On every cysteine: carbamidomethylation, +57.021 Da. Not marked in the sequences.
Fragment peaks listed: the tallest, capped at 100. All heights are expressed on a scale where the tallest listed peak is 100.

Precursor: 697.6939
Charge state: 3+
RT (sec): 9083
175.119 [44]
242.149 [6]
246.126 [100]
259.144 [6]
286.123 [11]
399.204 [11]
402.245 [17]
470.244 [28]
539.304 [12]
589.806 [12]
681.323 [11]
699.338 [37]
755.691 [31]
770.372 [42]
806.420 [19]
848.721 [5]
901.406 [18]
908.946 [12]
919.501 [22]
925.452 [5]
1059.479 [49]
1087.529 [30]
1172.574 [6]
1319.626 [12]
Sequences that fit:
  IQAHLNELLGTMACHGAVR, 50%
  IQAHINELLGTMACHGAVR, 50%
Precursor neutral mass: 2090.060 Da
Identified fragments (best match):
y10	1059.479
y1	175.119
y7	770.372
y6	699.338
b8	919.501
b7	806.420
y8	901.406
y4	402.245
y5	539.304
b2	242.149
y11	1172.574
y17^2+	925.452

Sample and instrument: The sample was prepared from Pseudomonas putida KT2440. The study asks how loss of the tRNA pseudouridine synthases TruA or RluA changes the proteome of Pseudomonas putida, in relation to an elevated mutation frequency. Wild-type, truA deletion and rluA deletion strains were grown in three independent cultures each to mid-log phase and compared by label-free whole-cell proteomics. Sample details: strain: PaW85 (KT2440 isogenic); material: whole cells; genotype: truA deletion; medium: M9 glucose + casamino acids; time: mid-log phase. Proteolysis: trypsin. Measurements were performed with LTQ Orbitrap XL as the instrument.